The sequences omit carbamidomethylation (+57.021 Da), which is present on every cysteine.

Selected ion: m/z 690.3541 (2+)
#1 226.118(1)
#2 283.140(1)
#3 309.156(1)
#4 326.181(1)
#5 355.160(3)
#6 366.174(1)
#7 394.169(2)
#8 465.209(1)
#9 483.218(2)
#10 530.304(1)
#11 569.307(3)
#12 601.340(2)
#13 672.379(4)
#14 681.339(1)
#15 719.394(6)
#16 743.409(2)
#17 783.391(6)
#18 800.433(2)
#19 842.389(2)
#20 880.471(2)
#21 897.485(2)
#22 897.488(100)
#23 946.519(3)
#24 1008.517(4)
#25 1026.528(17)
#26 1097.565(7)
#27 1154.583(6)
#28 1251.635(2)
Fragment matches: y6 (530.30), y7 +A (601.34), y8 +A (672.38), y9 +A (743.41), y10 +G (800.43), y11 +P (897.49), y12 +E (1026.53), y13 +A (1097.57), y14 +G (1154.58), y15 +P (1251.64), b3 +AGP (226.12), b4 +G (283.14), b6 +AE (483.22), y11-NH3 (880.47), y12-H2O (1008.52), b6-H2O (465.21), parent-H2O^2+ (681.34), internal PGAE (355.16)
What it could be:
1. AGPGAEPGAAAAAAAAR - 99%
Chemical formula: C57H94N20O20; Calculated monoisotopic mass: 1378.6953 Da; Explained intensity: 86%; Source protein: Uncharacterized protein (CHLRE_17g712300v5, A0A2K3CPR2); Position in protein: 918-934; Measured neutral mass: 1378.694 Da; Stretches of unproven order: A1-G2, A12-R17

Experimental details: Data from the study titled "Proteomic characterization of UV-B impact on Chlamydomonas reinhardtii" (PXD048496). This sample is of Chlamydomonas reinhardtii origin. Recorded for this sample: material: cells, membrane-enriched pellet; treatment: UV-B; time: 16 h; medium: High Salt Medium. Protein digestion was performed with trypsin. What were the spectra measured on? Q Exactive HF.